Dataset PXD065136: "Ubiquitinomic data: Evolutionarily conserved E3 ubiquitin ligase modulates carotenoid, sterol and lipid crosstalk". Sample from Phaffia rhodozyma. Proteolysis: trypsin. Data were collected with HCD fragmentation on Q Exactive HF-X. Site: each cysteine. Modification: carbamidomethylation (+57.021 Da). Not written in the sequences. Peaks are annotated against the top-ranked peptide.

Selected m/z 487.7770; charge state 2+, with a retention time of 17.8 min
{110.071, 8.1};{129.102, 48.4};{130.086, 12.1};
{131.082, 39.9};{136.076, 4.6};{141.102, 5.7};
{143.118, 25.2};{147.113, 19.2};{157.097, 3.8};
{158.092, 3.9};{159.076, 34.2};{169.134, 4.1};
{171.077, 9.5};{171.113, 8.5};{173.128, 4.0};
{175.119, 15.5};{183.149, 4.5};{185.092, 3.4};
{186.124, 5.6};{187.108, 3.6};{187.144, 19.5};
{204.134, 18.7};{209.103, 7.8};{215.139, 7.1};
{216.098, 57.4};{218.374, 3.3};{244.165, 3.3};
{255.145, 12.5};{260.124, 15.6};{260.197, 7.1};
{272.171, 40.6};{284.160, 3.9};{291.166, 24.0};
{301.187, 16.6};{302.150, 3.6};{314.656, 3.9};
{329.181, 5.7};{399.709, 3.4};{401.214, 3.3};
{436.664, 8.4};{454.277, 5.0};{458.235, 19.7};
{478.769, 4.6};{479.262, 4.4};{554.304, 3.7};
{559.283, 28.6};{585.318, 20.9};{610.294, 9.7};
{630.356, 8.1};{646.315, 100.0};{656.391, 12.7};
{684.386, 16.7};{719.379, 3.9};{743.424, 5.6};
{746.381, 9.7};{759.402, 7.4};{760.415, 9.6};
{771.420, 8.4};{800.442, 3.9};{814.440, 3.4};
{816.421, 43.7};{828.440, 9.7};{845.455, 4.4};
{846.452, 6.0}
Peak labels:
* 147.113 = y1
* 204.134 = y2
* 291.166 = y3
* 719.379 = y7
* 454.277 = b4
* 585.318 = b5
* 684.386 = b6
* 771.420 = b7
* 828.440 = b8
* 129.102 = y1-H2O
* 130.086 = y1-NH3
* 186.124 = y2-H2O
* 187.108 = y2-NH3
* 401.214 = y8-NH3++
* 284.160 = b5-H2O++
* 656.391 = a6
* 743.424 = a7
* 800.442 = a8
* 478.769 = precursor-H2O++
* 479.262 = precursor-NH3++
Match: RVPTMVSGK, 0.99
Modifications: none
Elemental formula: C41H75N13O12S
Precursor mass error: +1.6 ppm
Explained intensity: 27%
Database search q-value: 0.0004
Taxon: Phaffia rhodozyma
Neutral mass: 973.539 Da
Looks chimeric with: SAGLSTGEPR, charge 2, m/z 487.75; its peaks: b2 159.076, y1 175.119, b3 216.098, y2 272.171, b4 329.181, y4 458.235, y5 559.283, y6 646.315, y7 759.402, y8 816.421